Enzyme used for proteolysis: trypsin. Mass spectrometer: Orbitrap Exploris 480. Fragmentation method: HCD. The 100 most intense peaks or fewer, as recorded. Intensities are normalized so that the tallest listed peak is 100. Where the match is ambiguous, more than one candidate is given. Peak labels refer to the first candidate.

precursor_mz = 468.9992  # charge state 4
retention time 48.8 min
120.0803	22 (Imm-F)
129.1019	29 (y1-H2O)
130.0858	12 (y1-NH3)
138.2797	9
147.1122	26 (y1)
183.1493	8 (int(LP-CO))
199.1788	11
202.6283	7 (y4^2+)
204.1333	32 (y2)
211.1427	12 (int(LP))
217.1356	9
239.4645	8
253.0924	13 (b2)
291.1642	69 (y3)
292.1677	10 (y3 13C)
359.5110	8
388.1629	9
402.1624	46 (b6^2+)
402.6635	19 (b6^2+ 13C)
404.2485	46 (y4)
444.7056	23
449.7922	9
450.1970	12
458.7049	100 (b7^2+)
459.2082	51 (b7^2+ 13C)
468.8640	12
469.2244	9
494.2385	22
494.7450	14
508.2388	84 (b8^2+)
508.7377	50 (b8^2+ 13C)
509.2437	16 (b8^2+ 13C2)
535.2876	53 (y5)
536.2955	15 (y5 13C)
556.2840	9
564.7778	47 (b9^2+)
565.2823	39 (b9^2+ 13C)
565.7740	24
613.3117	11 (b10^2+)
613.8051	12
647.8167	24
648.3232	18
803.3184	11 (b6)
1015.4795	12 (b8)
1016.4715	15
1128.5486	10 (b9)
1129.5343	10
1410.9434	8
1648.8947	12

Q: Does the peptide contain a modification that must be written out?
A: Negative.

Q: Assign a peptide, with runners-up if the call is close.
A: DHHFEHLVLPLMLSGK
Assignment confidence: very strong, 99%

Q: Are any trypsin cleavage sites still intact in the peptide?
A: No, none.

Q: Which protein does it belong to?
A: Exonuclease mut-7 (mut-7, P34607), residues 178 to 193.

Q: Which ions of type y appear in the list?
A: y1, y2, y3, y4 and y5.

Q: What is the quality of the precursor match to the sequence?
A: Since the calculated m/z is 469.0002, the error works out to -2.1 ppm.